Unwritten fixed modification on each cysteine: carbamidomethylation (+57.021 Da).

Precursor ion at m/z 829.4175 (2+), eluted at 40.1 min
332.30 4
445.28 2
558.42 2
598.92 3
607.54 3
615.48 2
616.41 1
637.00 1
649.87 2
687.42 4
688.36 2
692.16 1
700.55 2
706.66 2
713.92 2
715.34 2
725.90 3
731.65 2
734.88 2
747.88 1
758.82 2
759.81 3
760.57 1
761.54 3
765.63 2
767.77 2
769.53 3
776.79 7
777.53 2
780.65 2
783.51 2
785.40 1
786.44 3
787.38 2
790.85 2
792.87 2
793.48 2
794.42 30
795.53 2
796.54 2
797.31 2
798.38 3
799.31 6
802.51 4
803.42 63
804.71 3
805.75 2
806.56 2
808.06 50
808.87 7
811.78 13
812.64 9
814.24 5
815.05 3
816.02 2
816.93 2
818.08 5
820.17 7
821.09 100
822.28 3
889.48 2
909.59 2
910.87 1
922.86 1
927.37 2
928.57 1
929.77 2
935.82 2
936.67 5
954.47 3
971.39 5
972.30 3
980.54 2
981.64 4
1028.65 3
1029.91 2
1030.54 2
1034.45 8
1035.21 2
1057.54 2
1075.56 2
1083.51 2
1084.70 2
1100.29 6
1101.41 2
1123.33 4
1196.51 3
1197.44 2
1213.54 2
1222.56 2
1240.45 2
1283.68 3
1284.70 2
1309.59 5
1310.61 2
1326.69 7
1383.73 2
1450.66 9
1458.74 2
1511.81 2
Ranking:
#1 (carb)-RHVFGESDELIGQK, 0.80
#2 something unlisted, 0.20
Neutral mass: 1656.820 Da
Annotation:
- 332.30: y3 +GQK
- 445.28: y4 +I
- 558.42: y5 +L
- 687.42: y6 +E
- 802.51: y7 +D
- 889.48: y8 +S
- 1222.56: y11 +FGE
- 769.53: b6
- 971.39: b8 +SD
- 1326.69: b11 +ELI
- 954.47: b8-NH3
- 1196.51: b10-NH3
- 1309.59: b11-NH3
- 688.36: y6 M+1
- 972.30: b8 M+1
- 1197.44: b10-NH3 M+1
- 1310.61: b11-NH3 M+1

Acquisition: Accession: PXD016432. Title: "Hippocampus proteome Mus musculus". The sample comes from Mus musculus. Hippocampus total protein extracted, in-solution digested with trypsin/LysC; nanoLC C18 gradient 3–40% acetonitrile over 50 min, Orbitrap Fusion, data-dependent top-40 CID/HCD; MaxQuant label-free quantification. The enzyme used for digestion was trypsin. Run on Orbitrap Fusion ETD, fragmented with CID. Expect fragment mass errors of up to 0.5 m/z.